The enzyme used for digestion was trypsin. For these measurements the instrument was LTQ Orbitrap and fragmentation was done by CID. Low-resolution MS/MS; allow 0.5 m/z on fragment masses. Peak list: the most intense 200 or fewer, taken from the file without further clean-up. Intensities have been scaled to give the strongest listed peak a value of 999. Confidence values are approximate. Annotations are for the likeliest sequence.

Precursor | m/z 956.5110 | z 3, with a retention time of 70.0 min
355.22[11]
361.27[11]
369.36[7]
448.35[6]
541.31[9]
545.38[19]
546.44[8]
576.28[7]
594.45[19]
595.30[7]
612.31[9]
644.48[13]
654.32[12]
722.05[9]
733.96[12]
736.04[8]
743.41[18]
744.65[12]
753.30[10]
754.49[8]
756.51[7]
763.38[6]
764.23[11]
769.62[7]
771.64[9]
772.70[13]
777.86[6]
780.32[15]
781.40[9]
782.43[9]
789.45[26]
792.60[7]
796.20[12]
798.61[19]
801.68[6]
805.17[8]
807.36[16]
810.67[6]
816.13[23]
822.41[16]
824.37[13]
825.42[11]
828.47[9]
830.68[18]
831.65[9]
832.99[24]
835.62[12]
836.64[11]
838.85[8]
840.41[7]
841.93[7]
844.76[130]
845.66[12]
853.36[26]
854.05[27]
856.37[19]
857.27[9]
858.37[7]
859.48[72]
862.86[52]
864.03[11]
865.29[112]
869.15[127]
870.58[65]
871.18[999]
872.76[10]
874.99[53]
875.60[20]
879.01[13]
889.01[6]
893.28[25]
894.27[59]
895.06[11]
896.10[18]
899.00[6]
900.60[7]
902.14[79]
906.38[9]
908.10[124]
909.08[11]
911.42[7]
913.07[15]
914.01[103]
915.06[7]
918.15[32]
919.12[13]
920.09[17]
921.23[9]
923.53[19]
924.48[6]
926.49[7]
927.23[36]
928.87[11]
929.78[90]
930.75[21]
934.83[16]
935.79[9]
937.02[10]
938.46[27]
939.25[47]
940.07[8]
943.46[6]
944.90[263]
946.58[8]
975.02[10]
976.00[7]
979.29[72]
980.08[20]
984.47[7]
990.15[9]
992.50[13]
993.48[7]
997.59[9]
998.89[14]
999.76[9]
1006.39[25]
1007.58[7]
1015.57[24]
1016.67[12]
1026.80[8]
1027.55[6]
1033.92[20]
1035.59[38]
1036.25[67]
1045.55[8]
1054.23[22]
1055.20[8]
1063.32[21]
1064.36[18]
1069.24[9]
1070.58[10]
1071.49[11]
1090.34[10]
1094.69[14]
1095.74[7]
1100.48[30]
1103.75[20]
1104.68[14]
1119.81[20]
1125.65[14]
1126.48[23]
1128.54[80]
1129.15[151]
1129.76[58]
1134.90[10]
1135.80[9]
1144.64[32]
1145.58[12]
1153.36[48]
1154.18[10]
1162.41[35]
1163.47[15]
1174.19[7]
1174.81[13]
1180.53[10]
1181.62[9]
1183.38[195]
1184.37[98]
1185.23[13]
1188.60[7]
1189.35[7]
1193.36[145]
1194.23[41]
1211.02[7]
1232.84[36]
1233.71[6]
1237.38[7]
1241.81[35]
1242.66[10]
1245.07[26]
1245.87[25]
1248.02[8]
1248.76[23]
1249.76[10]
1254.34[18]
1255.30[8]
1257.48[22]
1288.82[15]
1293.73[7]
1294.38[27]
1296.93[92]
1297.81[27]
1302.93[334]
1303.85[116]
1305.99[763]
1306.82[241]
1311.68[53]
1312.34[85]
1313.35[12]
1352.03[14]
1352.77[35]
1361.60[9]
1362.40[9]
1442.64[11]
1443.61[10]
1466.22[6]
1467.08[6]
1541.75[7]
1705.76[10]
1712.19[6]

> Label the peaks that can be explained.
y10 at 1015.57 | y11 at 1144.64 | y16(2+) at 816.13 | y17(2+) at 844.76 | y19(2+) at 929.78 | y20(2+) at 979.29 | y21(2+) at 1035.59 | y23(2+) at 1128.54 | y24(2+) at 1193.36 | y25(2+) at 1257.48 | y26(2+) at 1305.99 | y26(3+) at 871.18 | b18(2+) at 927.23 | b26(2+) at 1311.68 | y12-H2O at 1241.81 | y26-H2O(2+) at 1296.93 | b22-H2O(2+) at 1103.75 | b26-H2O(2+) at 1302.93 | y26-NH3(3+) or y26-H2O(3+) at 865.29 | b26-H2O(3+) or b26-NH3(3+) at 869.15 | b27(3+) or y27-NH3(3+) at 908.10 | y10 13C at 1016.67 | y11 13C at 1145.58 | y12-H2O 13C at 1242.66

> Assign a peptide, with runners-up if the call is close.
1. EKPQEGEIVAVGSGARDESGKVVALDVK, probability 0.99

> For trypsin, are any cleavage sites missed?
Number missed: 2, directly after R16 and K21.

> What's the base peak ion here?
Assignment for m/z 871.18: y26(3+), i.e. the last 26 residues (PQEGEIVAVGSGARDESGKVVALDVK), charge 3+.

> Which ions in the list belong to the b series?
b18 and b26.